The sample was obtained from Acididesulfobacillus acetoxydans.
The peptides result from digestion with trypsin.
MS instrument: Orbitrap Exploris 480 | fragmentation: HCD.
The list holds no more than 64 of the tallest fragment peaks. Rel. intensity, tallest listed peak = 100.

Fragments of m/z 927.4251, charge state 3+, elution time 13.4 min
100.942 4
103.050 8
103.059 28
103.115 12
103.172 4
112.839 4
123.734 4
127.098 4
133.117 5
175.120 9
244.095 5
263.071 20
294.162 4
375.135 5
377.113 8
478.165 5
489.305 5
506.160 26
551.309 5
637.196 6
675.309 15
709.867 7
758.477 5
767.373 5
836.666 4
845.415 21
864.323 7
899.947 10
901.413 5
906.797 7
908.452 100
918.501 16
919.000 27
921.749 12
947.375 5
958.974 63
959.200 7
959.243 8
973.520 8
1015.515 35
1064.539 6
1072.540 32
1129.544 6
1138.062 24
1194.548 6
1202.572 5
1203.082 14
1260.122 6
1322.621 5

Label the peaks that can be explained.
m/z 175.12: y1 +R
m/z 675.31: y6
m/z 845.42: y8 +GI
m/z 973.52: y9 +K
m/z 551.31: y10++ +K
m/z 709.87: y13++ +TSE
m/z 767.37: y14++ +D
m/z 908.45: y17++ +PAN
m/z 958.97: y18++ +T
m/z 1015.52: y19++ +L
m/z 1072.54: y20++ +N
m/z 1138.06: y21++ +M
m/z 1202.57: y22++ +E
m/z 263.07: b2 +M[+15.9949]D
m/z 377.11: b3 +N
m/z 506.16: b4 +E
m/z 637.20: b5 +M
m/z 864.32: b7 +NL
m/z 899.95: y17-NH3++
m/z 1129.54: y21-NH3++
m/z 947.38: b8-H2O
m/z 478.17: a4
m/z 921.75: p-NH3+++
m/z 244.10: int. NE
m/z 375.14: int. NEM
m/z 1203.08: y22++ isotope

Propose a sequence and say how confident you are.
M[+15.9949]DNEMNLTPANDTSEKKGIGGEQER
Confidence in the match: very strong
Next best: none in contention